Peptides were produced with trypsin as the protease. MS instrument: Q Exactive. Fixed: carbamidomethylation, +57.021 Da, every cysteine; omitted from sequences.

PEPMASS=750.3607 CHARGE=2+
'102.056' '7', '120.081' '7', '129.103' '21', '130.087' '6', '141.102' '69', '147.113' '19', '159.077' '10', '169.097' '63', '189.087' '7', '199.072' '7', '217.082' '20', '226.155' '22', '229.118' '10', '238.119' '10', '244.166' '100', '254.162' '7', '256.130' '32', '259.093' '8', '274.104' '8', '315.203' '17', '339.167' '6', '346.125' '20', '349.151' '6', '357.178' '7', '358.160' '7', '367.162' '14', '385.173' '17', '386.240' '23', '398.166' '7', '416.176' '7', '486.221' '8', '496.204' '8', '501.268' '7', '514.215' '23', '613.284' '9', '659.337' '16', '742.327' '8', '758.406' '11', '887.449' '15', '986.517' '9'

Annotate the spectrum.
147.113 is y(1) +K | 244.166 is y(2) +P | 315.203 is y(3) +A | 386.240 is y(4) +A | 501.268 is y(5) +D | 659.337 is y(7) +SA | 758.406 is y(8) +V | 887.449 is y(9) +E | 986.517 is y(10) +V | 169.097 is b(2) +PA | 256.130 is b(3) +S | 385.173 is b(4) +E | 514.215 is b(5) +E | 613.284 is b(6) +V | 742.327 is b(7) +E | 129.103 is y(1)-H2O | 130.087 is y(1)-NH3 | 226.155 is y(2)-H2O | 238.119 is b(3)-H2O | 367.162 is b(4)-H2O | 496.204 is b(5)-H2O | 141.102 is a(2) | 357.178 is a(4) | 486.221 is a(5) | 159.077 is int. AS | 189.087 is int. SE-CO | 199.072 is int. SE-H2O | 217.082 is int. SE | 229.118 is int. EV | 259.093 is int. EE | 274.104 is int. SAD | 346.125 is int. SEE | 358.160 is int. EEV | 102.056 is immonium E

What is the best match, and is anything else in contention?
PASEEVEVSADAAPK (confidence 99%)

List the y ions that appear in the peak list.
y1, y2, y3, y4, y5, y7, y8, y9 and y10.